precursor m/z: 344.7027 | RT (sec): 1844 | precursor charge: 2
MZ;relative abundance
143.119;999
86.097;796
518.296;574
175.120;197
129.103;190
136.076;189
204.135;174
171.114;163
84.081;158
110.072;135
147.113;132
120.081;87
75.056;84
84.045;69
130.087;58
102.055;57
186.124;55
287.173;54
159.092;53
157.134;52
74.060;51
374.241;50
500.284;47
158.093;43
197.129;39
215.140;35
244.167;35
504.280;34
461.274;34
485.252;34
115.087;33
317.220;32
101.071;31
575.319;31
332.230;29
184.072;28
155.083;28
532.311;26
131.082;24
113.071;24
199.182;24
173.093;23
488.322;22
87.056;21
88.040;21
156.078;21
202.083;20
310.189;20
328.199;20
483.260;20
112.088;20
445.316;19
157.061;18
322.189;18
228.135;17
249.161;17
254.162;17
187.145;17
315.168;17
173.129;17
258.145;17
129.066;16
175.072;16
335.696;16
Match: TVNLGGK, probability 35%; alternatively KGEGLGK, probability 20%
The fragments do not clearly separate these candidates.
Observed mass: 687.391 Da
What each peak is (top candidate):
- L/I immonium, 86.097
- y1-H2O, 129.103
- y2, 204.135
- K-NH3 immonium, 84.081
- y1, 147.113
- y1-NH3, 130.087
- y2-H2O, 186.124
- a3, 287.173
- a1, 74.060
- y4, 374.241
- N immonium, 87.056
- internal LGG, 228.135
- b3, 315.168
- a2, 173.129
- precursor-H2O++, 335.696

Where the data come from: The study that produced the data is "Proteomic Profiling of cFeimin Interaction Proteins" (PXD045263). Material from Homo sapiens was analysed. Experimental condition: strain: HSkMC; material: skeletal muscle cells; genotype: overexpression of Flag-tagged cFeimin; treatment: adenoviral infection; bait Flag-cFeimin; time: 48 h differentiation; extract: anti-Flag (DYKDDDK) agarose pull-down; fraction: gel region 50-75 kDa. The sample was digested using trypsin. Setup: Orbitrap Fusion, HCD.